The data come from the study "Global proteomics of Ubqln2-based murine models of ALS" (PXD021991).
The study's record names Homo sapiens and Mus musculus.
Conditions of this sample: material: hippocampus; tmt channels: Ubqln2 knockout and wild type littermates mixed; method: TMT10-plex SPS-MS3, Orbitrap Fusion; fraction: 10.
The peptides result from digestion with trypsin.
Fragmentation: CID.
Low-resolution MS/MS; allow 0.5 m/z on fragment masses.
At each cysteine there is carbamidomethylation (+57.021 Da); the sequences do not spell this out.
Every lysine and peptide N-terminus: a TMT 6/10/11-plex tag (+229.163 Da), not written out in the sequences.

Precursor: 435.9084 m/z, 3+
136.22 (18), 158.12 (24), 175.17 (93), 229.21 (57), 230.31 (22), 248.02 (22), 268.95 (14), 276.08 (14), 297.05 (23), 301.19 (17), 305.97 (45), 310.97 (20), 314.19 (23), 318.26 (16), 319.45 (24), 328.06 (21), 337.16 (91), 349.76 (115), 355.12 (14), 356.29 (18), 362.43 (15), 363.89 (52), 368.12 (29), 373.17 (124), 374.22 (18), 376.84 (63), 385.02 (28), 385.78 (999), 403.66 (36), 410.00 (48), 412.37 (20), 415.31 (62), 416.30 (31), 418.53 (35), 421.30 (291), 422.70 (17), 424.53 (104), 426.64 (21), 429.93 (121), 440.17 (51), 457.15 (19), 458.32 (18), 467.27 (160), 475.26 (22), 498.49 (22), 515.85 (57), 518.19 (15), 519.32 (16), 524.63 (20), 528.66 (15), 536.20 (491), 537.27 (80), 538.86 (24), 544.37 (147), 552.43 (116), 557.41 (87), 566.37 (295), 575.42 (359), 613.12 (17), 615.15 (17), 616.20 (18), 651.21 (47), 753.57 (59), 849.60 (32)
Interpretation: ARPTDYPTR, 99%
Theoretical neutral mass: 1304.7040 Da | Error: -0.5 ppm | Share of listed intensity explained: 54% | Order taken from the database: A1-R2, P3-T4
Assignments: y1-NH3+ at 158.12 | y1+ at 175.17 | b2++ at 229.21 | b4++ at 328.06 | y3+ at 373.17 | y3+ iso1 at 374.22 | b5++ at 385.78 | precursor-H2O+++ at 429.93 | b2-NH3+ at 440.17 | b6++ at 467.27 | b7++ at 515.85 | y4+ at 536.20 | y4+ iso1 at 537.27 | b8-H2O++ at 557.41 | b8++ at 566.37 | y5+ at 651.21